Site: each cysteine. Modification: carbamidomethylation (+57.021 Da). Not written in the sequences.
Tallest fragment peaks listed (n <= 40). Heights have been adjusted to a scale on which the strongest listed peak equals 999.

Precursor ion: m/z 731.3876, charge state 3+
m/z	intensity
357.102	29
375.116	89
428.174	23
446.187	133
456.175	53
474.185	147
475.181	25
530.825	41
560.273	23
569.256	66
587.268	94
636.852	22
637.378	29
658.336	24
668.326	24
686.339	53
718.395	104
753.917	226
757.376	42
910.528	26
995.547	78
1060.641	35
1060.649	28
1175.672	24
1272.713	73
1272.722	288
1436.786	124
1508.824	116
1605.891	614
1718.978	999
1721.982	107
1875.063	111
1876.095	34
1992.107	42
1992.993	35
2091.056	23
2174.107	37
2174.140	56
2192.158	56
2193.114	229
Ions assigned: b4-H2O at 357.10; b4 at 375.12; a5 at 446.19; b5-H2O at 456.18; b5 at 474.19; y9^2 at 530.83; b6-H2O at 569.26; b6 at 587.27; b7-H2O at 668.33; b7 at 686.34; y12^2 at 718.40; y13^2 at 753.92; b8 at 757.38; y18^2 at 995.55; y9 at 1060.64; y10 at 1175.67; y11 at 1272.72; y14 at 1605.89; y15 at 1718.98; y17 at 1875.06; parent at 2192.16
Best candidate: SDDGVLVAYPN(deam)PAKDYLIIK (99%)
Molecular formula: C101H158N22O32
Monoisotopic mass: 2191.1413 Da
Precursor mass error: -0.1 ppm
Cleavages seen: 10 of 19
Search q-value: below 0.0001
Precursor neutral mass: 2191.141 Da
Order taken from the database: S1-D2, P12-K20

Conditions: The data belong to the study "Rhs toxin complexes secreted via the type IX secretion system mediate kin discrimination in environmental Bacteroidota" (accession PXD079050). Sample from Chryseobacterium nematophagum. Sample details: material: culture supernatant (secreted proteins); genotype: wild type; time: overnight culture; extract: TCA precipitation. The peptides result from digestion with trypsin. The mass spectrometer was timsTOF HT.